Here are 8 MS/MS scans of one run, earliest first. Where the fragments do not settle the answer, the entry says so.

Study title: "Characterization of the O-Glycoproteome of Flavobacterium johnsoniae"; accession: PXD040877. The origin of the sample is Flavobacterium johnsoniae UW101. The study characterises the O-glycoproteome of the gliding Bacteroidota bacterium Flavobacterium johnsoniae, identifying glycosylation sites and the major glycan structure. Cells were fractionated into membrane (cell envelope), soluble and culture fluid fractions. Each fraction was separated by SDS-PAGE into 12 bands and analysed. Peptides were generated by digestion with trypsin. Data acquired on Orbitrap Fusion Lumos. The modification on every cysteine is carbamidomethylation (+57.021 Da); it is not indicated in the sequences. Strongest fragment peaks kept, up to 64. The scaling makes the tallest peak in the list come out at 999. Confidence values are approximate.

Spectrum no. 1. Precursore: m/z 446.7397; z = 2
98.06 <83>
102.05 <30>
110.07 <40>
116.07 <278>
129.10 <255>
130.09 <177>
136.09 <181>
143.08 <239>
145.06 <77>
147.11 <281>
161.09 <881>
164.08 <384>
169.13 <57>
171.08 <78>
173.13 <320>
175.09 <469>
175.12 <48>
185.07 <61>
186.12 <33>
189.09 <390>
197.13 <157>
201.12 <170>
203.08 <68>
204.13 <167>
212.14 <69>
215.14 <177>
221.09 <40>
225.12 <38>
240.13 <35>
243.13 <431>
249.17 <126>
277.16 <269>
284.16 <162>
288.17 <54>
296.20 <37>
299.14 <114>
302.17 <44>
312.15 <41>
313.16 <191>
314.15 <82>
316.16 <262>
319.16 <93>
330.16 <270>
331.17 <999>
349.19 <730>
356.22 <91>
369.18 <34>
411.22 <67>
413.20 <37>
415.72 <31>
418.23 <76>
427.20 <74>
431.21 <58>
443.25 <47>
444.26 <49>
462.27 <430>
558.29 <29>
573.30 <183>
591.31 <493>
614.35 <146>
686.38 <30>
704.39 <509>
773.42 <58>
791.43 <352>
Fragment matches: 331.17 (y(2)-H2O) | 161.09 (a(2)) | 349.19 (y(2)) | 704.39 (y(5)) | 591.31 (y(4)) | 243.13 (int LE) | 462.27 (y(3)) | 189.09 (b(2)) | 791.43 (y(6)) | 173.13 (int SL-CO) | 147.11 (y(1)) | 330.16 (int SLE) | 316.16 (int IW[Oxidation]) | 129.10 (y(1)-H2O) | 573.30 (y(4)-H2O) | 130.09 (y(1)-NH3) | 215.14 (int LE-CO) | 201.12 (int SL) | 284.16 (b(3)-H2O) | 356.22 (int LEI) | 171.08 (b(2)-H2O) | 773.42 (y(6)-H2O) | 431.21 (b(4)) | 288.17 (int IW[Oxidation]-CO) | 444.26 (y(3)-H2O) | 443.25 (int SLEI) | 302.17 (b(3)) | 312.15 (int SLE-H2O) | 225.12 (int LE-H2O) | 413.20 (b(4)-H2O) | 686.38 (y(5)-H2O) | 102.05 (imm(E)) | 558.29 (int LEIW[Oxidation])
Possible sequences:
1. TSLEIW[Oxidation]K 90%
Formula: C41H65N9O13 | Share of listed intensity explained: 68% | Taxon: Flavobacterium johnsoniae

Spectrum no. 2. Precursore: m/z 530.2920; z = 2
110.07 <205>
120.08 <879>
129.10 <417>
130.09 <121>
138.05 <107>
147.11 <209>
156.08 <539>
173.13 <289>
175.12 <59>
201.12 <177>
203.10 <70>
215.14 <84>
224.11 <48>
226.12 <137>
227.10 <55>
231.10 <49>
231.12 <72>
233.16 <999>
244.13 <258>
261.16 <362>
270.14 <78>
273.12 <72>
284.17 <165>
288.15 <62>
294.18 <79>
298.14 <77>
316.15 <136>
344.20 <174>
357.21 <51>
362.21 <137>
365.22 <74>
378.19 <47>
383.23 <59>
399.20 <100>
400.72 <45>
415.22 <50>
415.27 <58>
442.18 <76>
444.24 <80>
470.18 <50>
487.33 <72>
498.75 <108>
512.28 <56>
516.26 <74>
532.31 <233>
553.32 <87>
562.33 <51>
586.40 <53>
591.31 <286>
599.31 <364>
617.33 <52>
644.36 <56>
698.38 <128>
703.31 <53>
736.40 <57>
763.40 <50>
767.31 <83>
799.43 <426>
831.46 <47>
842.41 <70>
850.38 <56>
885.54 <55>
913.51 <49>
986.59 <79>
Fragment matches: 233.16 (a(2)) | 120.08 (imm(F)) | 156.08 (y(1)) | 799.43 (y(7)) | 599.31 (y(5)) | 261.16 (b(2)) | 173.13 (int TV-CO) | 244.13 (int DK) | 110.07 (imm(H)) | 201.12 (int TV) | 344.20 (b(3)-H2O) | 284.17 (y(2)) | 362.21 (b(3)) | 316.15 (int SLD) | 698.38 (y(6)) | 399.20 (y(3)) | 215.14 (int LT) | 444.24 (b(8)-NH3++) | 270.14 (int TVS-H2O) | 298.14 (int SLD-H2O) | 288.15 (int TVS) | 512.28 (y(4)) | 357.21 (int LDK) | 415.22 (int VSLD)
Possible sequences:
1. FLTVSLDKH 99%
Formula: C49H78N12O14 | Share of listed intensity explained: 62% | Taxon: Flavobacterium johnsoniae | Specificity: one end was not made by the enzyme

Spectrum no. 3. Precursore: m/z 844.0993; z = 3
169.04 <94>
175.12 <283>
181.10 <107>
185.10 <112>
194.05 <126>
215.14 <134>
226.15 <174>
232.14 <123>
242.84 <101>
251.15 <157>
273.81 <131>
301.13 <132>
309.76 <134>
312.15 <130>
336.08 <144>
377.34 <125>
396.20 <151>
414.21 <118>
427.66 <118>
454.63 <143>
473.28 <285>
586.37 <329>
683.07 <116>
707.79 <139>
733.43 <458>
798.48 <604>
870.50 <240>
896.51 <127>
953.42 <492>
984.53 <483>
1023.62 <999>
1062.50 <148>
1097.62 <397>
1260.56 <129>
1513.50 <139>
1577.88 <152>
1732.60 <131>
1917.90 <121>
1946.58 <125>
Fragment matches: 984.53 (y(8)) | 733.43 (y(6)) | 1097.62 (y(9)) | 586.37 (y(5)) | 473.28 (y(4)) | 175.12 (y(1)) | 870.50 (y(7)) | 414.21 (int IHY)
Possible sequences:
1. M[Oxidation]KIHYISENNSVLNHFLGQIR via the M+1 peak 75%
2. MKIH[Oxidation]YISENNSVLNHFLGQIR via the M+1 peak 5%

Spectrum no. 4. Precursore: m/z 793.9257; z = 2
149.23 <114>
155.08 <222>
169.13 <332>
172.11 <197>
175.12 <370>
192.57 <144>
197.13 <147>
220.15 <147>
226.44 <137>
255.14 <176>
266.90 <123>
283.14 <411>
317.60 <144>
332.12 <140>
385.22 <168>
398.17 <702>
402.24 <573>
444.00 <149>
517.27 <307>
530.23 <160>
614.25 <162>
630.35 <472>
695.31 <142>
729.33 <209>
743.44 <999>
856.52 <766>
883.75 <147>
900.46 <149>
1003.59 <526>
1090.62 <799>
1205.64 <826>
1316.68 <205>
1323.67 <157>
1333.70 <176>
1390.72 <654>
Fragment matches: 743.44 (y(6)) | 1205.64 (y(10)) | 1090.62 (y(9)) | 856.52 (y(7)) | 398.17 (int PGQD) | 1390.72 (y(12)) | 402.24 (y(3)) | 1003.59 (y(8)) | 630.35 (y(5)) | 283.14 (int PGQ) | 175.12 (y(1)) | 169.13 (a(2)) | 517.27 (y(4)) | 155.08 (int PG) | 1316.68 (y(11)-NH3) | 1333.70 (y(11)) | 385.22 (y(3)-NH3) | 197.13 (b(2))
Possible sequences:
1. VPGQDSFIILN[Deamidated]NIR 98%
Formula: C71H115N19O22 | Share of listed intensity explained: 77% | Taxon: Flavobacterium johnsoniae

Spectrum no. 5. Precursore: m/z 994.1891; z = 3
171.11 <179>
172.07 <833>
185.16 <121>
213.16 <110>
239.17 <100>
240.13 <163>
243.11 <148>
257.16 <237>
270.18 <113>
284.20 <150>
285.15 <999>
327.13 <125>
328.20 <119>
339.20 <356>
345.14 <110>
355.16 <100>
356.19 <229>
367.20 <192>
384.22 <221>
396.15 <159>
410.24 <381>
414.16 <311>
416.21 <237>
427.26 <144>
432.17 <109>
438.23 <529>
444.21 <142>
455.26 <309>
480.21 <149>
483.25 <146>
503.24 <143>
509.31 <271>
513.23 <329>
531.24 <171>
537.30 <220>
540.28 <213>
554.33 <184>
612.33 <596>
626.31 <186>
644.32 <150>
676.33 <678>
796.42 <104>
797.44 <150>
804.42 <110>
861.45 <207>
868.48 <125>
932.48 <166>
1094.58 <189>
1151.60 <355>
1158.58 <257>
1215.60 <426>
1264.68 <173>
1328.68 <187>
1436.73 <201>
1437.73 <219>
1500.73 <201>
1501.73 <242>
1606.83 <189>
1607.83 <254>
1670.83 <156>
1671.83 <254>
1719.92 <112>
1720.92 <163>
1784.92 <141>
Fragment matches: 285.15 (b(3)) | 172.07 (b(2)) | 676.33 (y(6)) | 612.33 (y(6)-CH4SO) | 438.23 (b(5)-NH3) | 1215.60 (y(12)) | 1151.60 (y(12)-CH4SO) | 455.26 (b(5)) | 1158.58 (y(11)) | 1607.83 (y(17)-CH4SO 13C) | 1671.83 (y(17) 13C) | 1501.73 (y(15) 13C) | 416.21 (y(4)-CH4SO) | 257.16 (a(3)) | 384.22 (b(4)) | 537.30 (b(6)-NH3) | 1437.73 (y(15)-CH4SO 13C) | 861.45 (y(8)) | 1500.73 (y(15)) | 1436.73 (y(15)-CH4SO) | 367.20 (b(4)-NH3) | 1606.83 (y(17)-CH4SO) | 1094.58 (y(11)-CH4SO) | 1328.68 (y(13)) | 554.33 (b(6)) | 171.11 (int VA) | 1264.68 (y(13)-CH4SO) | 932.48 (y(9)) | 1720.92 (y(18)-CH4SO 13C) | 1670.83 (y(17)) | 284.20 (int LVA) | 797.44 (y(8)-CH4SO) | 480.21 (y(4)) | 483.25 (int PEAGK) | 427.26 (a(5)) | 868.48 (y(9)-CH4SO) | 185.16 (int LV-CO) | 270.18 (int VAV) | 1719.92 (y(18)-CH4SO) | 213.16 (int LV) | 345.14 (int N[Deamidated]GTA) | 804.42 (y(7)) | 355.16 (int GPEA)
Possible sequences:
1. GNLVAVISN[Deamidated]GTAVLGLGDIGPEAGKPVM[Oxidation]EGK 75%
2. GNLVAVISNGTAVLGLGDIGPEAGKPVM[Oxidation]EGK via the M+1 peak 15%
Taxon: Flavobacterium johnsoniae

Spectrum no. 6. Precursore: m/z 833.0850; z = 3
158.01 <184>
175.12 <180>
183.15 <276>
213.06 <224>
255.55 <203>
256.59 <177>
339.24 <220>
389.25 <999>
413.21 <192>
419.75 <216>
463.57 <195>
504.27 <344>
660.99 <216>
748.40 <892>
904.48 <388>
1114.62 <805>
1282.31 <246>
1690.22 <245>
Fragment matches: 389.25 (y(3)) | 748.40 (y(6)) | 1114.62 (y(10)) | 904.48 (y(8)) | 504.27 (y(4)) | 175.12 (y(1))
Possible sequences:
1. AKEDDFYLSNISPLGVPFN[Deamidated]TLR 90%
Formula: C114H173N27O36 | Share of listed intensity explained: 58% | Taxon: Flavobacterium johnsoniae

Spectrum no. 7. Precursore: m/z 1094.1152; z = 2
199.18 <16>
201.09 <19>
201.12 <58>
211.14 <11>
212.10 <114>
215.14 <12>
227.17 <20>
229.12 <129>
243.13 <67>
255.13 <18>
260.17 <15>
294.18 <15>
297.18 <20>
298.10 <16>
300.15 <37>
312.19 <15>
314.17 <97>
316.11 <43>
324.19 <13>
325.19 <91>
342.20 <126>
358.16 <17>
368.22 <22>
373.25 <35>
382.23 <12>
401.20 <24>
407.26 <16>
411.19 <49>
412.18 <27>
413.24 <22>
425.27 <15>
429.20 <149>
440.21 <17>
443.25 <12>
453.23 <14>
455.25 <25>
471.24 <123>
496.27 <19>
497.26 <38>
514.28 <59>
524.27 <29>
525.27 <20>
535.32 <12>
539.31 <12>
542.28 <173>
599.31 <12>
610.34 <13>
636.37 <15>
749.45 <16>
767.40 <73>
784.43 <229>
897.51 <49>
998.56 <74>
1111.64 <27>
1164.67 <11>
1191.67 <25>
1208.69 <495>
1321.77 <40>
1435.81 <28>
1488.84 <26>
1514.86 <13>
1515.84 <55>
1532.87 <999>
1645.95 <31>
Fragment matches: 1532.87 (y(14)) | 1208.69 (y(11)) | 784.43 (y(7)) | 542.28 (b(5)) | 229.12 (b(2)) | 342.20 (b(3)) | 471.24 (b(4)) | 212.10 (int PN) | 314.17 (int IEA) | 325.19 (int IPN) | 998.56 (y(9)) | 767.40 (y(7)-NH3) | 243.13 (int IE) | 514.28 (a(5)) | 201.12 (a(2)) | 1515.84 (y(14)-NH3) | 897.51 (y(8)) | 1321.77 (y(12)) | 300.15 (int ELG) | 373.25 (y(3)) | 1645.95 (y(15)) | 524.27 (b(5)-H2O) | 1435.81 (y(13)) | 412.18 (int PANE) | 1111.64 (y(10)) | 1191.67 (y(11)-NH3) | 227.17 (int LI) | 525.27 (int PANEL) | 201.09 (int EA) | 199.18 (int LI-CO) | 294.18 (int PIT-H2O) | 312.19 (int PIT) | 636.37 (int PNLPIT) | 260.17 (y(2)) | 425.27 (int LPIT) | 453.23 (b(4)-H2O) | 1514.86 (y(14)-H2O) | 324.19 (b(3)-H2O) | 215.14 (int IT) | 535.32 (int PNLPI) | 443.25 (a(4)) | 599.31 (y(5)-NH3) | 211.14 (int IP)
Possible sequences:
1. DLIEAIPNLPITLPANELGR[Dimethyl] 90%
Formula: C99H167N25O30 | Share of listed intensity explained: 86% | Taxon: Flavobacterium johnsoniae

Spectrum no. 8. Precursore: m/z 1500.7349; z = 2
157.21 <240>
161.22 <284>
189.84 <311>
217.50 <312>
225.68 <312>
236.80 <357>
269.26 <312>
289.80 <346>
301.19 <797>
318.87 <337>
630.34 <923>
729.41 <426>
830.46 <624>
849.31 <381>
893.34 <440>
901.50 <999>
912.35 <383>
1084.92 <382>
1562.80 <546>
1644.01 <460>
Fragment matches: 901.50 (y(9)) | 630.34 (y(6)) | 301.19 (y(3)) | 830.46 (y(8)) | 1562.80 (y(15)) | 893.34 (b(9)-H2O) | 729.41 (y(7))
Possible sequences:
1. DAFGCTSTAIAQTIANEFTVATVLTDGPK via the M+1 peak 60%